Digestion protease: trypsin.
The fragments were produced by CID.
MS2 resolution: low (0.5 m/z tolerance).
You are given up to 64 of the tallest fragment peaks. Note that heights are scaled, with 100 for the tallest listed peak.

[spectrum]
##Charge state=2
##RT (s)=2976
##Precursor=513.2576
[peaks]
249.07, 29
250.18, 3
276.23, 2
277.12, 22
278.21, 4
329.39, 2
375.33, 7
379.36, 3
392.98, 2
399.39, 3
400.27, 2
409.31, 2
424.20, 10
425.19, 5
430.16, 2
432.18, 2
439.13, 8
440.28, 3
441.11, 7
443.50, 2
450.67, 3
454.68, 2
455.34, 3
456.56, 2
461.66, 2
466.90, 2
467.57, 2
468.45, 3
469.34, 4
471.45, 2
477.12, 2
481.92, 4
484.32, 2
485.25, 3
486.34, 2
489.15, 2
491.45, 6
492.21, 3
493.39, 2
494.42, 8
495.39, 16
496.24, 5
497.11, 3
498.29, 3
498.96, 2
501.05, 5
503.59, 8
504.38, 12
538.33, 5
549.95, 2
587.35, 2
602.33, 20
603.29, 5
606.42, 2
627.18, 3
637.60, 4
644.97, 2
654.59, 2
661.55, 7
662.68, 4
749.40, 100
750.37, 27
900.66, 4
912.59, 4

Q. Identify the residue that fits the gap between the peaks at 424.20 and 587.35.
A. The distance between the peaks is 163.15, which fits the residue mass of tyrosine (Y), 163.06.

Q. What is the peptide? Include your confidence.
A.
- LYFYYTR (firm, 99%)

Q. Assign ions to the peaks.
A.
249.07 a(2)+
276.23 y(2)+
277.12 b(2)+
424.20 b(3)+
439.13 y(3)+
440.28 y(3)+ M+1
504.38 precursor-H2O++
587.35 b(4)+
602.33 y(4)+
603.29 y(4)+ M+1
749.40 y(5)+
750.37 b(5)+
912.59 y(6)+

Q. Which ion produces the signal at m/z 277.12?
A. The identity of the m/z 277.12 peak is b(2)+: the first 2 residues (LY), charge 1+.

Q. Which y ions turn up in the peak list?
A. y2, y3, y4, y5 and y6.

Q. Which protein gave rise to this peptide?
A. Listeria/Bacterioides repeat-containing protein (SAMN02745229_03511, A0A1M6DFM6, Butyrivibrio fibrisolvens), residues 1090 to 1096.